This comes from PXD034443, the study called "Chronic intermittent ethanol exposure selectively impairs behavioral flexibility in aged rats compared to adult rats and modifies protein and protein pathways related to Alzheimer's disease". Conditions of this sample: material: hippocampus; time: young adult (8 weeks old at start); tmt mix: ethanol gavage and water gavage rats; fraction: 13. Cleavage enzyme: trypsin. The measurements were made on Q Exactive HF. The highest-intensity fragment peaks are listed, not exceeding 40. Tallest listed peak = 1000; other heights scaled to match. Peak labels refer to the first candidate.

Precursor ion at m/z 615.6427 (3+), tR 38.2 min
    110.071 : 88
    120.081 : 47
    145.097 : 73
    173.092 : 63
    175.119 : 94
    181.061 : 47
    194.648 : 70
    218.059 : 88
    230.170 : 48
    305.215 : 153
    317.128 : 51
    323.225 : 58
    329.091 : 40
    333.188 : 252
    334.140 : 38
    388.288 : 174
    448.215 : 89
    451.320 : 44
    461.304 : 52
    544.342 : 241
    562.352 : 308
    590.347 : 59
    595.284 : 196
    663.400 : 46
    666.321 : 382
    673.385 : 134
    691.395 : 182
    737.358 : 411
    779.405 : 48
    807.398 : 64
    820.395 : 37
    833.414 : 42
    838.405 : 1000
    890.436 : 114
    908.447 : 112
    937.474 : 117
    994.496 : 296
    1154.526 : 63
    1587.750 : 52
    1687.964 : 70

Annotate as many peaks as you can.
175.119,y1 +R
333.188,y3 +AS
448.215,y4 +D
595.284,y5 +F
666.321,y6 +A
737.358,y7 +A
838.405,y8 +T
937.474,y9 +V
994.496,y10 +G
1154.526,y11 +C(cam)
562.352,b2 +EK(tmtpro)
691.395,b3 +E
908.447,b5 +C(cam)G
820.395,y8-H2O
544.342,b2-H2O
673.385,b3-H2O
833.414,b4-H2O
890.436,b5-H2O
663.400,a3
145.097,TA-CO internal
173.092,TA internal
218.059,C(cam)G internal
317.128,C(cam)GV internal
334.140,AFD internal
779.405,K(tmtpro)EC(cam)G internal
120.081,immonium F
305.215,tag ion

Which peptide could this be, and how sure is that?
EK(tmtpro)EC(cam)GVTAAFDASR, high

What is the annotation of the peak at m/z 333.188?
m/z 333.188: y3, the last 3 residues (ASR), charge 1+.